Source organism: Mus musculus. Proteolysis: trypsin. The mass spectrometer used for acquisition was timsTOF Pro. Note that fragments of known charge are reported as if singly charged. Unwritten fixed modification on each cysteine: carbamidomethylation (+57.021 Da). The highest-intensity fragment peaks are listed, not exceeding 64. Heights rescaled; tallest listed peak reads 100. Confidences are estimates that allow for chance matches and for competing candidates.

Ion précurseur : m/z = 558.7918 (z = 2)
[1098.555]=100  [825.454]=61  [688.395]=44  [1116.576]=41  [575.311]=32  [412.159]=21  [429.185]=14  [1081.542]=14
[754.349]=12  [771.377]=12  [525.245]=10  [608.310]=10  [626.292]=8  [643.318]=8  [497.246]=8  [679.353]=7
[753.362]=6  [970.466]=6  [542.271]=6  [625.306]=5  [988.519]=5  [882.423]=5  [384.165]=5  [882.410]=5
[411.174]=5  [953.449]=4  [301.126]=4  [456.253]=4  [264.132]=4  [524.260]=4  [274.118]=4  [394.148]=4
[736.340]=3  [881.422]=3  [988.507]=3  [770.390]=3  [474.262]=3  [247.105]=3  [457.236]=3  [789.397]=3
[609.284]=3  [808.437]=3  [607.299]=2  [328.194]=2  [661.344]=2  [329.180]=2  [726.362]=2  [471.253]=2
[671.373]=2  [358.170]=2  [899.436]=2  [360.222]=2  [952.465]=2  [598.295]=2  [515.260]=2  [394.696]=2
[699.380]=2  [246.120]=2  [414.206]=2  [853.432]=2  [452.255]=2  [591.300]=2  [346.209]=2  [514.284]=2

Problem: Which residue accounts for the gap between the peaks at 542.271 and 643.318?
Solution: With a residue mass of 101.048, threonine (T) matches the gap of 101.047.

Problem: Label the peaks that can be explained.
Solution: 346.209 is y3 +QAK, 474.262 is y4 +Q, 575.311 is y5 +T, 688.395 is y6 +L, 825.454 is y7 +H, 988.519 is y8 +Y, 429.185 is b3 +QYH, 542.271 is b4 +L, 643.318 is b5 +T, 771.377 is b6 +Q, 899.436 is b7 +Q, 970.466 is b8 +A, 328.194 is y3-H2O, 329.180 is y3-NH3, 456.253 is y4-H2O, 457.236 is y4-NH3, 671.373 is y6-NH3, 808.437 is y7-NH3, 274.118 is b2-H2O, 411.174 is b3-H2O, 412.159 is b3-NH3, 524.260 is b4-H2O, 525.245 is b4-NH3, 625.306 is b5-H2O, 626.292 is b5-NH3, 753.362 is b6-H2O, 754.349 is b6-NH3, 881.422 is b7-H2O, 882.410 is b7-NH3, 952.465 is b8-H2O, 953.449 is b8-NH3, 264.132 is a2, 1116.576 is precursor, 358.170 is internal-TQQ, 471.253 is internal-LTQQ, 515.260 is internal-YHLT

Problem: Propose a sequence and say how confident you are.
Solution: QYHLTQQAK [high]

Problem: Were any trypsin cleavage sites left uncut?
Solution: Count: 0.